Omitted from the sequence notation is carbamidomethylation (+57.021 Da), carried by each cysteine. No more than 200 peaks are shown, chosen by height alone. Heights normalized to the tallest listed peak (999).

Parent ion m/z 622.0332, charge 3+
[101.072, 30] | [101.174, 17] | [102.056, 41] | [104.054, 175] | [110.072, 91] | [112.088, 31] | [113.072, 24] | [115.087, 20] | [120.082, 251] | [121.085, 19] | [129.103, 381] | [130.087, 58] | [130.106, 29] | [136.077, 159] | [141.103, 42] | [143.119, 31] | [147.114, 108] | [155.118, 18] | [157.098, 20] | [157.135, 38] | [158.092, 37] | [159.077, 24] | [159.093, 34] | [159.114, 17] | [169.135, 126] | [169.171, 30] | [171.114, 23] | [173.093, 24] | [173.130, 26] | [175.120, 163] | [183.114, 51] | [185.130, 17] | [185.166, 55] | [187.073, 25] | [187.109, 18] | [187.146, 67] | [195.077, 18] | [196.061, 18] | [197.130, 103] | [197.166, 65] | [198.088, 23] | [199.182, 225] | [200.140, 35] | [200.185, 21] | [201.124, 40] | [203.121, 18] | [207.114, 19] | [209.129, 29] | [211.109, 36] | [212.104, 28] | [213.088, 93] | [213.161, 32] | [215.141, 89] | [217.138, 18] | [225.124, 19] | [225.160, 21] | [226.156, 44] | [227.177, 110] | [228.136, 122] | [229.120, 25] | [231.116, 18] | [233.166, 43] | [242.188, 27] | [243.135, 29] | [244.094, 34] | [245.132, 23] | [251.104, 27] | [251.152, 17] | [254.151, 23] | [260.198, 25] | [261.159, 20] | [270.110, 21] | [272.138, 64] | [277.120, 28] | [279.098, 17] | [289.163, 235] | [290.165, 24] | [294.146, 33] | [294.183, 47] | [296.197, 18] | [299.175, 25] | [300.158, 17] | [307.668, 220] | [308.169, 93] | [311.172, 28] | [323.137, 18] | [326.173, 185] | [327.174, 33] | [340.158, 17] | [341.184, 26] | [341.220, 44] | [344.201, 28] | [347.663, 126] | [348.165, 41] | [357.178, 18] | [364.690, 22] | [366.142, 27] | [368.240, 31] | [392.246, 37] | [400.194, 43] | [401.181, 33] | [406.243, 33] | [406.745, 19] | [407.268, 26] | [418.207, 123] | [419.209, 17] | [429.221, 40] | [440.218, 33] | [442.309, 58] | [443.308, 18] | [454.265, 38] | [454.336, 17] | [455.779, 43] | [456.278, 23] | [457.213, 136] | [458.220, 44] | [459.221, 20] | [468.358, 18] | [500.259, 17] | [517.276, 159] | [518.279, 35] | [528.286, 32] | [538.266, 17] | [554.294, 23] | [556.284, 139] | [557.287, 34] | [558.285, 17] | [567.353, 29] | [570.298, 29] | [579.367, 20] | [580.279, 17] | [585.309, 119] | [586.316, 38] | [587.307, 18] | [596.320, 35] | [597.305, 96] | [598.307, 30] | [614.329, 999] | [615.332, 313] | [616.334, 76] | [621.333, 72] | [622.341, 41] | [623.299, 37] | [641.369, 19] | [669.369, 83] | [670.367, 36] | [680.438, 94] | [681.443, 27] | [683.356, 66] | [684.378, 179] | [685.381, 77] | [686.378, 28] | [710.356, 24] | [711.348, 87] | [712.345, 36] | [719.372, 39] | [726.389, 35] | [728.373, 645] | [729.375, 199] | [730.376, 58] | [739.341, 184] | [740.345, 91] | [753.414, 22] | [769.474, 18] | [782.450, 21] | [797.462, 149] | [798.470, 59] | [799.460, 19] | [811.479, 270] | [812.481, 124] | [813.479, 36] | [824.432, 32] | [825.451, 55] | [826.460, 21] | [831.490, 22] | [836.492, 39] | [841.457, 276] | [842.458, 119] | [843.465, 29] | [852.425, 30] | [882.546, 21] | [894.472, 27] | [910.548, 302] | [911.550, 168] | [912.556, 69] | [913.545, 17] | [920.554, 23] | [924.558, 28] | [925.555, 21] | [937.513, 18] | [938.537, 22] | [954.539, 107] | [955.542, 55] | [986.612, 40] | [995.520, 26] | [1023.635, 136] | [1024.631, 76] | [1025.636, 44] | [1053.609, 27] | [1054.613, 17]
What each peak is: 175.120 [y1+ +R] | 289.163 [y2+ +N] | 418.207 [y3+ +E] | 517.276 [y4+ +V] | 614.329 [y5+ +P] | 307.668 [y5++] | 728.373 [y6+ +N] | 364.690 [y6++] | 841.457 [y7+ +L] | 954.539 [y8+ +L] | 1053.609 [y9+ +V] | 227.177 [b2+ +II] | 567.353 [b5+ +KPD] | 680.438 [b6+ +L] | 811.479 [b7+ +M] | 406.243 [b7++] | 910.548 [b8+ +V] | 455.779 [b8++] | 1023.635 [b9+ +L] | 158.092 [y1-NH3+] | 272.138 [y2-NH3+] | 400.194 [y3-H2O+] | 401.181 [y3-NH3+] | 596.320 [y5-H2O+] | 597.305 [y5-NH3+] | 710.356 [y6-H2O+] | 711.348 [y6-NH3+] | 824.432 [y7-NH3+] | 937.513 [y8-NH3+] | 169.135 [b3-H2O++] | 199.182 [a2+] | 185.166 [internal-VL-CO] | 197.130 [internal-PV] | 200.140 [internal-LN-CO] | 201.124 [internal-DL-CO] | 203.121 [internal-MV-CO] | 212.104 [internal-NP] | 213.088 [internal-PD] | 213.161 [internal-VL] | 217.138 [internal-LM-CO] | 226.156 [internal-KP] | 228.136 [internal-LN] | 229.120 [internal-DL] | 231.116 [internal-MV] | 242.188 [internal-IK] | 244.094 [internal-EN] | 245.132 [internal-LM] | 311.172 [internal-NPV] | 326.173 [internal-PDL] | 341.184 [internal-KPD] | 341.220 [internal-LLN] | 344.201 [internal-LMV] | 440.218 [internal-NPVE] | 454.265 [internal-IKPD] | 457.213 [internal-PDLM] | 556.284 [internal-PDLMV] | 669.369 [internal-PDLMVL] | 102.056 [imm(E)] | 104.054 [imm(M)] | 112.088 [imm(R-NH3)] | 200.185 [a2+ isotope] | 290.165 [y2+ isotope] | 308.169 [y5++ isotope] | 327.174 [internal-PDL isotope] | 406.745 [b7++ isotope] | 419.209 [y3+ isotope] | 456.278 [b8++ isotope] | 458.220 [internal-PDLM isotope] | 459.221 [internal-PDLM 2nd isotope] | 518.279 [y4+ isotope] | 557.287 [internal-PDLMV isotope] | 598.307 [y5-NH3+ isotope] | 615.332 [y5+ isotope] | 616.334 [y5+ 2nd isotope] | 670.367 [internal-PDLMVL isotope] | 681.443 [b6+ isotope] | 712.345 [y6-NH3+ isotope] | 729.375 [y6+ isotope] | 730.376 [y6+ 2nd isotope] | 812.481 [b7+ isotope] | 813.479 [b7+ 2nd isotope] | 842.458 [y7+ isotope] | 843.465 [y7+ 2nd isotope] | 911.550 [b8+ isotope] | 912.556 [b8+ 2nd isotope] | 955.542 [y8+ isotope] | 1024.631 [b9+ isotope] | 1025.636 [b9+ 2nd isotope] | 1054.613 [y9+ isotope]
What it could be:
1. IIKPDLMVLLNPVENR, confident
Molecular formula: C84H146N22O23S
Precursor error: +6.7 ppm
Matched intensity: 64%
Cleavages seen: 12 of 15
Stretches of unproven order: K3-D5

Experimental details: Sample organism: Candida albicans. Experimental condition: material: isolated mitochondria; extract: FASP trypsin digest. Enzymatic digestion was performed using trypsin. Peptides were fragmented with HCD and the spectra were recorded on LTQ Orbitrap Elite.